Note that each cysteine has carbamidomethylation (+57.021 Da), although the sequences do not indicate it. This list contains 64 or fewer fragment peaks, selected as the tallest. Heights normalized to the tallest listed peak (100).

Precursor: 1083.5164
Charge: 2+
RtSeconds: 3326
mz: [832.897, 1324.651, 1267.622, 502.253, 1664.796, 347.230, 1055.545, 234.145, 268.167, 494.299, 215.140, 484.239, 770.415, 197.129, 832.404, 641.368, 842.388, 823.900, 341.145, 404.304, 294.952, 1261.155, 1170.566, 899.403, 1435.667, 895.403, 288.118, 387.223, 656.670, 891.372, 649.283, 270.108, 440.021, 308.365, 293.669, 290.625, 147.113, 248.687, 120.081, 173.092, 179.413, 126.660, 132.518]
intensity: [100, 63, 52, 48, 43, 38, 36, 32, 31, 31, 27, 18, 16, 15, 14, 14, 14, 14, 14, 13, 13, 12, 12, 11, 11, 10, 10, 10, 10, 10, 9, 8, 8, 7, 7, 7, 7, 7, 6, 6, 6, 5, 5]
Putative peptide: LTATDPDQGPN[Deamidated]GEVEFFLSK - firm
Modified residues: deamidation on N11
Chemical formula: C96H144N22O35
Calculated monoisotopic mass: 2165.0164 Da
Error: +0.8 ppm
Explained intensity: 83%
Protein: Protocadherin-12 (PCDH12, Q9NPG4)
Location: 266-285
Taxon: Homo sapiens
Measured neutral mass: 2165.018 Da
Assignments: 120.081 imm F; 147.113 y1; 173.092 int(TA); 197.129 b2-H2O; 215.140 b2; 234.145 y2; 268.167 b3-H2O; 270.108 int(GPN[Deamidated]); 288.118 int(ATD); 341.145 int(PDQ); 347.230 y3; 387.223 b4; 484.239 b5-H2O; 494.299 y4; 502.253 b5; 641.368 y5; 770.415 y6; 823.900 y15-H2O²⁺; 832.897 y15²⁺; 842.388 b8; 899.403 b9; 1055.545 y9; 1170.566 y10; 1267.622 y11; 1324.651 y12; 1435.667 y13-NH3; 1664.796 y15

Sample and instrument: The sample is from Homo sapiens. Enzyme used for proteolysis: trypsin. Precursors were fragmented using HCD.